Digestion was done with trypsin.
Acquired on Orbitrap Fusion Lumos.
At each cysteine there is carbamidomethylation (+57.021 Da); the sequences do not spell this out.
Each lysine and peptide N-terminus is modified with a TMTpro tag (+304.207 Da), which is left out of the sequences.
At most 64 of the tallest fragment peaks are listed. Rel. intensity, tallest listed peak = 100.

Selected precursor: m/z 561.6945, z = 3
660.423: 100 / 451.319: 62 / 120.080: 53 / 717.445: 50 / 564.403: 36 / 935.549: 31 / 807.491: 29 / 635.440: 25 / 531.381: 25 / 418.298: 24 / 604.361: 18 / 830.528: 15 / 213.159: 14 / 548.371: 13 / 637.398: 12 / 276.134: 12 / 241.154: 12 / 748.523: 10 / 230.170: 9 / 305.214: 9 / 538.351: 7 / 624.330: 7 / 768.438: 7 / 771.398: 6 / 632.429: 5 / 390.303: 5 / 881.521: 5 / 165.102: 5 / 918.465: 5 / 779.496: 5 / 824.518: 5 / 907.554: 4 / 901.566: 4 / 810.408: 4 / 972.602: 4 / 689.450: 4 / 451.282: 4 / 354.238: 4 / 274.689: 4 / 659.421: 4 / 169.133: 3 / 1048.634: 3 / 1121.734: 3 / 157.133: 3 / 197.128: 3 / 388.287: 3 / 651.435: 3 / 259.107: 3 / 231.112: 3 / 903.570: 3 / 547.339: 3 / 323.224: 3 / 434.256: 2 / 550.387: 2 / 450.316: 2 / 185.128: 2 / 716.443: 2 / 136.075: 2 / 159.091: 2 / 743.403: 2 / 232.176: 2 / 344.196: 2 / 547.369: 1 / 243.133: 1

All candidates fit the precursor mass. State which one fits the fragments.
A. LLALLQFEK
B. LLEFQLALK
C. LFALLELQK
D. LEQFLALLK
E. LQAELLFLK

Choice B (LLEFQLALK). Number of matched b and y ions: 3 for A, 10 for B, 2 for C, 6 for D and 4 for E.

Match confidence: very high, 99%
Fragment assignments: imm F 120.080, internal LA-CO 157.133, internal LA 185.128, internal LE 243.133, internal FQ 276.134, tag ion 305.214, a1 390.303, b1 418.298, y1 451.319, b2 531.381, y2 564.403, a3 632.429, y3 635.440, b3 660.423, y4 748.523, a4 779.496, b4 807.491, a5 907.554, b5 935.549, b6 1048.634